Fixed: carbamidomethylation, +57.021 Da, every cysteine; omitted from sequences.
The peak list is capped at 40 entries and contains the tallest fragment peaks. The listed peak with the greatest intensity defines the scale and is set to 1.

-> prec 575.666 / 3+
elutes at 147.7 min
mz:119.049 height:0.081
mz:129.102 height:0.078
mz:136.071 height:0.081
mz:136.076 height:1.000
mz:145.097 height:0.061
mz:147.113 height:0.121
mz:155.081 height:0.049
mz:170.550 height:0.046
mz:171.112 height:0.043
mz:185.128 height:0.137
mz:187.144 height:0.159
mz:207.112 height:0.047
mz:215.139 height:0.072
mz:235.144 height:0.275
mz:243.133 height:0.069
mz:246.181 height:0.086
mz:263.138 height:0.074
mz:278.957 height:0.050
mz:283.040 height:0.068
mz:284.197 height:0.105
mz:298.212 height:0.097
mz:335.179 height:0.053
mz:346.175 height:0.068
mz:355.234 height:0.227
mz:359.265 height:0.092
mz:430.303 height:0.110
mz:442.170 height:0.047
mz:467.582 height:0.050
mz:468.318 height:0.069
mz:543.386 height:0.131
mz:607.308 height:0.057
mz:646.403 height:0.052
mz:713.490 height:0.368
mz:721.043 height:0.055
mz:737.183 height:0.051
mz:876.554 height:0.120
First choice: VYTLEATAYGLLALVK [99%]
Elemental formula: C82H133N17O23
Theoretical neutral mass: 1723.9760 Da
Bond coverage: 8 of 15
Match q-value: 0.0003
Precursor neutral mass: 1723.976 Da
Ions assigned: 147.113 is y1 | 246.181 is y2 | 359.265 is y3 | 430.303 is y4 | 543.386 is y5 | 713.490 is y7 | 876.554 is y8 | 263.138 is b2 | 129.102 is y1-H2O | 346.175 is b3-H2O | 235.144 is a2 | 171.112 is int(GL) | 185.128 is int(LA) | 187.144 is int(TL-CO) | 215.139 is int(TL) | 243.133 is int(LE) | 284.197 is int(GLL) | 298.212 is int(LLA) | 355.234 is int(GLLA) | 136.076 is imm Y

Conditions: Organism of origin: Sparus aurata. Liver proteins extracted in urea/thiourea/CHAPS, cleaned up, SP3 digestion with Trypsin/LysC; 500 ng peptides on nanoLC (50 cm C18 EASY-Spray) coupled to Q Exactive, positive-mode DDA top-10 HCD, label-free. Sample details: material: liver; trial: hypoxia; time: 48 h. Enzyme: trypsin. The peptides were measured on Q Exactive.